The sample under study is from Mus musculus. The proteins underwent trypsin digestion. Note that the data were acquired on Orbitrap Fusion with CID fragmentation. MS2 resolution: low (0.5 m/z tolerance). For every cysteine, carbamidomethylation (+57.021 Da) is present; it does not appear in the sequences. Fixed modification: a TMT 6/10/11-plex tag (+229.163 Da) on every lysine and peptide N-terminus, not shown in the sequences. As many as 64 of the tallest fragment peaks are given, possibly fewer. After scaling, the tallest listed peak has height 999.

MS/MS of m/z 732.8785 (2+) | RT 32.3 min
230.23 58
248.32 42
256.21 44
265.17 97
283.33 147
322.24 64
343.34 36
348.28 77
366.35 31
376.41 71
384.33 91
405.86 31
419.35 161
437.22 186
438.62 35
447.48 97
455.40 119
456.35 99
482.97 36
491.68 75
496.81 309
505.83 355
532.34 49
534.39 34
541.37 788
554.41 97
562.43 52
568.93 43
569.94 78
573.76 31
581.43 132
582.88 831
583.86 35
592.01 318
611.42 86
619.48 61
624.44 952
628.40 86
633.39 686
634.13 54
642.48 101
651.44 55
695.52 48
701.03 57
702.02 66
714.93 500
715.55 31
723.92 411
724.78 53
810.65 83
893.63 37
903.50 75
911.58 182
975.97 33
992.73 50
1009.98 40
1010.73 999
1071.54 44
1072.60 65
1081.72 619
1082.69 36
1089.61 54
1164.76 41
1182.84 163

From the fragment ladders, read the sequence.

The precursor is at m/z 732.8785, its charge is 2+, and its neutral mass is 1463.742 Da.

The y series goes from the C-terminus, and its starting value is water plus a proton (19.018):
y2 283.33: +264.31 = possibly T + Y (order not shown)
y3 384.33: +101.00 = T
y4 455.40: +71.07 = A
y5 554.41: +99.01 = V
The whole peptide (MH+) lies 910.34 above the last y ion, matching unidentified residues

The b ions, taken from the N-terminus, build up from a proton (1.007):
b1 343.34: +342.33 = L/I with the terminal +229.16
b3 581.43: +238.09 = possibly H + T (order not shown)
b4 695.52: +114.09 = N
b5 810.65: +115.13 = D
b6 911.58: +100.93 = T
b7 1010.73: +99.15 = V
b8 1081.72: +70.99 = A
b9 1182.84: +101.12 = T
Remainder from the last b ion to MH+ minus water: 263.90 = possibly T + Y (order not shown)

What the steps support is L(238.09 Da)NDTVAT(264.31 Da); they leave the rest open. I and L are not distinguished.

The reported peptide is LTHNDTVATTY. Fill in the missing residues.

Gap 238.09 -> TH (238.107)
Gap 264.31 -> TY (264.111)
Total: 1463.746 Da calculated, 1463.742 Da from the precursor.

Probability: 0.99
What each peak is: 265.17 is y2-H2O, 283.33 is y2, 343.34 is b1, 366.35 is y3-H2O, 384.33 is y3, 447.48 is b6-H2O²⁺, 455.40 is y4, 505.83 is b7²⁺, 541.37 is b8²⁺, 554.41 is y5, 581.43 is b3, 592.01 is b9²⁺, 642.48 is b10²⁺, 695.52 is b4, 723.92 is parent-H2O²⁺, 810.65 is b5, 893.63 is b6-H2O, 911.58 is b6, 992.73 is b7-H2O, 1010.73 is b7, 1081.72 is b8, 1082.69 is b8 M+1, 1164.76 is b9-H2O, 1182.84 is b9